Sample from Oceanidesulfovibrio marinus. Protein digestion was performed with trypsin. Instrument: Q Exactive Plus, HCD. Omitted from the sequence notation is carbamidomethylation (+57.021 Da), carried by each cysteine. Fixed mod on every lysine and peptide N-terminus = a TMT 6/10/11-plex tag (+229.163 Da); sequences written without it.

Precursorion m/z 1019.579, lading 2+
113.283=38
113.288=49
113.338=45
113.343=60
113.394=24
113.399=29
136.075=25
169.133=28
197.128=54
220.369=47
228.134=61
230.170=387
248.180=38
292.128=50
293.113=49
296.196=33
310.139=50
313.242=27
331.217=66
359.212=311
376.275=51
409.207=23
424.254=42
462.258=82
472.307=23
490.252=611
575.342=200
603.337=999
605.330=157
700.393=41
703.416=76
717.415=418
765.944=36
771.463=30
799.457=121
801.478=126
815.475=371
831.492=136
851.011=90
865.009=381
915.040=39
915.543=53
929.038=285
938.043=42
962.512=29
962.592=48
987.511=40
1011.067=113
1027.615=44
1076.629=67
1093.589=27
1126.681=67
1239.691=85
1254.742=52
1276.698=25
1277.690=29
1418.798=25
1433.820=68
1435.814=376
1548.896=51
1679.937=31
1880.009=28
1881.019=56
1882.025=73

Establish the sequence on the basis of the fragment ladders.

The precursor at m/z 1019.579 with charge 2+ has a neutral mass of 2037.143 Da.

y series, reading in from the C-terminus, initial value water plus a proton (19.018):
y2 310.139: +291.121 = a mass that would fit Q + Y
y3 409.207: +99.068 = V
y5 605.330: +196.123 = a mass that would fit P + V
y6 962.592: +357.262 = K(+229.16)
y7 1076.629: +114.037 = N
y8 1239.691: +163.062 = Y
y10 1435.814: +196.123 = a mass that would fit P + V
y11 1548.896: +113.082 = L/I
y12 1679.937: +131.041 = M
Last y ion to MH+: 358.21 = E with the terminal +229.16

b ladder from the N-terminus, baseline proton = 1.007:
b1 359.212: +358.205 = E with the terminal +229.16
b2 490.252: +131.040 = M
b3 603.337: +113.085 = L/I
b4 700.393: +97.056 = P
b5 799.457: +99.064 = V
b6 962.512: +163.055 = Y
b8 1433.820: +471.308 = a mass that would fit K(+229.16) + N

Result: EMLPVYNK[196.123 Da]V[291.121 Da], incomplete where a mass is shown. I and L are not distinguished.

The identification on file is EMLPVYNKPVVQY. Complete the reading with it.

196.123 = PV (calculated 196.121)
291.121 = QY (calculated 291.122)
Its calculated mass is 2037.137 Da, and the precursor gives 2037.143.

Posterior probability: 99%
Peaks accounted for:
136.075 imm Y
169.133 int PV-CO
197.128 int PV
228.134 int VQ
230.170 tag ion
292.128 y2-H2O
293.113 y2-NH3
296.196 int PVV
310.139 y2
331.217 a1
359.212 b1
409.207 y3
424.254 int PVVQ
462.258 a2
472.307 int NK
490.252 b2
575.342 a3
603.337 b3
605.330 y5
700.393 b4
717.415 b8^2
765.944 b9^2
771.463 a5
799.457 b5
815.475 b10^2
831.492 int PVYNK
865.009 b11^2
929.038 b12^2
962.512 b6
962.592 y6
1011.067 prec-NH3^2
1076.629 y7
1239.691 y8
1418.798 y10-NH3
1433.820 b8
1435.814 y10
1548.896 y11
1679.937 y12